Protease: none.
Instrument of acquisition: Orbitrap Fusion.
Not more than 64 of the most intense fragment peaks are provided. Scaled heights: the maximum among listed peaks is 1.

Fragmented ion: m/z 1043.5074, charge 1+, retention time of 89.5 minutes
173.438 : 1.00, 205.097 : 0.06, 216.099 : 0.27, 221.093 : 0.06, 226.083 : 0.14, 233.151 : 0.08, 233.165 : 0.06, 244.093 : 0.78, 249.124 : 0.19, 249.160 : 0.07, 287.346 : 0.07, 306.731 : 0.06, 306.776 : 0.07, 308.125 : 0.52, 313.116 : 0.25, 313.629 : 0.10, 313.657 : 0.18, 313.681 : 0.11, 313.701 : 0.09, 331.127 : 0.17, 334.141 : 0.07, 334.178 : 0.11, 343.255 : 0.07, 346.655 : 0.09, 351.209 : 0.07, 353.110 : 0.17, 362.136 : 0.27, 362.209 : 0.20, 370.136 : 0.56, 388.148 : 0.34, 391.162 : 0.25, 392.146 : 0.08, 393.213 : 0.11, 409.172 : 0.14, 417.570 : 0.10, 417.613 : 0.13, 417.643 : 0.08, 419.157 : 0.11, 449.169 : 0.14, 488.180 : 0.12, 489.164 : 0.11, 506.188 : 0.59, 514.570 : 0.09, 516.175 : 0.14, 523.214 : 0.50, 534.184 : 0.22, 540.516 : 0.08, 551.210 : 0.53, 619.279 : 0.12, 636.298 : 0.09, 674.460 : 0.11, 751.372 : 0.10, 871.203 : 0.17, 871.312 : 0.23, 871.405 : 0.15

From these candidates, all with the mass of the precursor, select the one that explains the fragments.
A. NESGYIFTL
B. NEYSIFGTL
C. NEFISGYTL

A - NESGYIFTL. Matched b and y ions stand at 5 for A, 2 for B and 3 for C.

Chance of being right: 99%
Ions assigned:
233.151 → y2+
244.093 → b2+
331.127 → b3+
388.148 → b4+
551.210 → b5+
362.209 → y3-H2O+
370.136 → b4-H2O+
534.184 → b5-NH3+
216.099 → a2+
523.214 → a5+
308.125 → internal-SGY
334.178 → internal-GYI